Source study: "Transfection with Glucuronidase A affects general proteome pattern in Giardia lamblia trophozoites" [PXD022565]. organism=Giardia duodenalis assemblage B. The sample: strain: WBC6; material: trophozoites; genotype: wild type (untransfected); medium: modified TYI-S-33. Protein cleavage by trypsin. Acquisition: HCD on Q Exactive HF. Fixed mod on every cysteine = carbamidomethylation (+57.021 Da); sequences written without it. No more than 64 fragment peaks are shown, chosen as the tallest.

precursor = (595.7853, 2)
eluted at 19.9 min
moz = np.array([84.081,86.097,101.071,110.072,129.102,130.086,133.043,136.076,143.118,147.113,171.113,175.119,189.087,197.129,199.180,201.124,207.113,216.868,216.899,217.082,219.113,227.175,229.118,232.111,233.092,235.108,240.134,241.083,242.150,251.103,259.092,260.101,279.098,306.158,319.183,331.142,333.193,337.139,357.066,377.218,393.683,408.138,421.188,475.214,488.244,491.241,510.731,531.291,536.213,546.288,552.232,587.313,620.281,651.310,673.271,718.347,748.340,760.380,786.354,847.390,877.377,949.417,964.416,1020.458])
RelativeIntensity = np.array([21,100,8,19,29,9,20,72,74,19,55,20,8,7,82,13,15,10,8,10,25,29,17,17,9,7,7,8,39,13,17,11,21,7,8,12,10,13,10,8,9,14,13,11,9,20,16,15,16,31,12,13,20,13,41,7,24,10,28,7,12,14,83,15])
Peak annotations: 84.081 imm. K-17, 86.097 imm. L/I, 110.072 imm. H, 129.102 y1-18, 130.086 y1-17, 133.043 imm. C(cam), 136.076 imm. Y, 143.118 a2, 147.113 y1, 171.113 b2, 207.113 internal AY-28, 235.108 internal AY, 242.150 b3, 337.139 y5^2, 393.683 y6^2, 421.188 y3, 475.214 y7^2, 510.731 y8^2, 536.213 y4, 673.271 y5, 786.354 y6, 949.417 y7, 1020.458 y8
Suggested sequence: GLAYLHDNCK
Reliability: 99%
PTMs: only the fixed ones
Mass error: +0.9 ppm
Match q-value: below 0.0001
Protein's organism: Giardia duodenalis
Measured neutral mass: 1189.556 Da